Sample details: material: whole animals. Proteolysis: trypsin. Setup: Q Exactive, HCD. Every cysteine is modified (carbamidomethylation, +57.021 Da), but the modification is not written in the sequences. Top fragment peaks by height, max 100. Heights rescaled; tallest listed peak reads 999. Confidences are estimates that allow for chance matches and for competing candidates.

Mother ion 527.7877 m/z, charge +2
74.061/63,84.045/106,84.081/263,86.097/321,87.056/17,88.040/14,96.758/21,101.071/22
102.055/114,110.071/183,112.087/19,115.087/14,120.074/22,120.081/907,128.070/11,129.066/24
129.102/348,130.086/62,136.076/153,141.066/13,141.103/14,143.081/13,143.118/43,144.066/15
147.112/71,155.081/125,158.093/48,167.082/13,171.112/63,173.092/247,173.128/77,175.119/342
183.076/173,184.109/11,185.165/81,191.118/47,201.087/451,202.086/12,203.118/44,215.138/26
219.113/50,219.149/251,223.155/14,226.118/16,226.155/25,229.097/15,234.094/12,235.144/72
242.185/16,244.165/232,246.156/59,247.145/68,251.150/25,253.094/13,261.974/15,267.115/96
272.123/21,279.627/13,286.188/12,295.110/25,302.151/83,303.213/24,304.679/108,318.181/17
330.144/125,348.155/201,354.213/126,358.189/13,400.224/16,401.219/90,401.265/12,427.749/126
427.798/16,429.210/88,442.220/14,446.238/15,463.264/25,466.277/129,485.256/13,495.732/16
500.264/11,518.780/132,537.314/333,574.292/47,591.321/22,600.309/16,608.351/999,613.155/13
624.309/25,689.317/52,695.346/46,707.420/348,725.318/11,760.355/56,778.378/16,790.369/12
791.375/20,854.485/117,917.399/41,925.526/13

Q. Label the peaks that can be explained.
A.
mz,ion
608.351,y5
120.081,Imm-F
201.087,b2
707.420,y6
175.119,y1
537.314,y4
84.081,Imm-K-17
219.149,int FV-28
173.092,a2
348.155,b3
183.076,b2-18
136.076,Imm-Y
518.780,p-18^2+
466.277,y3
354.213,y6^2+
427.749,y7^2+
330.144,b3-18
854.485,y7
102.055,a1
304.679,y5^2+
84.045,Imm-E-18
429.210,b4-18
247.145,int FV
171.112,int VA
219.113,int AF
158.093,y1-17
191.118,int AF-28
143.118,int VA-28
463.264,y8^2+
303.213,y2
591.321,y5-17
112.087,Imm-R-17
318.181,int AFV
115.087,int AA-28
143.081,int AA
925.526,y8
286.188,y2-17

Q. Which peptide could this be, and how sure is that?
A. EAFVAAYKR 0.99

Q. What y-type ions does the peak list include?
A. y1, y2, y3, y4, y5, y6, y7 and y8.

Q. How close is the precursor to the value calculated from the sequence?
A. Error in ppm: +0.1 (calculated m/z 527.7876).

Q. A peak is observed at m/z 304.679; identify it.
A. That's y5^2+ at m/z 304.679, in other words the last 5 residues (AAYKR), charge 2+.